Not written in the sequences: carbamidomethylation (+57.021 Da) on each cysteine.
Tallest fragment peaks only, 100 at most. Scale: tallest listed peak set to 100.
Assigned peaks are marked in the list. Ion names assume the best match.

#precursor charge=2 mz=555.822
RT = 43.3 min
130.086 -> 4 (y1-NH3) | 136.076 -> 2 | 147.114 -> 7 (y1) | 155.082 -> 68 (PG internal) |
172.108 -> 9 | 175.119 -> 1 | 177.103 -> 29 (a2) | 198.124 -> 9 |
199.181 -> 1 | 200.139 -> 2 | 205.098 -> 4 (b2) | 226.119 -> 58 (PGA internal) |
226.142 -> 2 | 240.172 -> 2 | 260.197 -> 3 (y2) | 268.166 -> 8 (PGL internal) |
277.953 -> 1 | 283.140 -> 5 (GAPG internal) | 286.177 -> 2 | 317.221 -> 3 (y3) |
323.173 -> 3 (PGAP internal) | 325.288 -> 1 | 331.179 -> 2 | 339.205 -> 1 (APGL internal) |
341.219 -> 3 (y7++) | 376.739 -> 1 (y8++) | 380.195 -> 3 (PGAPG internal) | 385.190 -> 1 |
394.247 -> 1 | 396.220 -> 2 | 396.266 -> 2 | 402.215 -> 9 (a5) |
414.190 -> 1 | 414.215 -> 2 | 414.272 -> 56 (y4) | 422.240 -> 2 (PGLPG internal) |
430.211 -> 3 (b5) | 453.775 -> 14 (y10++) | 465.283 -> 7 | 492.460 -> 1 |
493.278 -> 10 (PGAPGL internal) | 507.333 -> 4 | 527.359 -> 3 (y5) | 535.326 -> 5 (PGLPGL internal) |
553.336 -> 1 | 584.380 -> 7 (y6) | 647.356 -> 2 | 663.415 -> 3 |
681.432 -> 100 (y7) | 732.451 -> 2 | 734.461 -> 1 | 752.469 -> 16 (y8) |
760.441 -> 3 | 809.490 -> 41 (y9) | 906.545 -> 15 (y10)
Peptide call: GFPGAPGLPGLK
Probability: 0.99
Modifications: none; Elemental formula: C53H83N13O13; Monoisotopic mass: 1109.6233 Da; Share of listed intensity explained: 88%; Bond coverage: 10 of 11; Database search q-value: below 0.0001; Protein: Collagen alpha-2(V) chain (Col5a2, Q3U962); Residues: 286-297; Order not fixed by the main ion series: G1-F2

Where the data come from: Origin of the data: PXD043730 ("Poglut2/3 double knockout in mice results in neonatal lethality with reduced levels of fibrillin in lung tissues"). Sample: Mus musculus. Enzyme: trypsin. Run on Q Exactive, fragmented with HCD.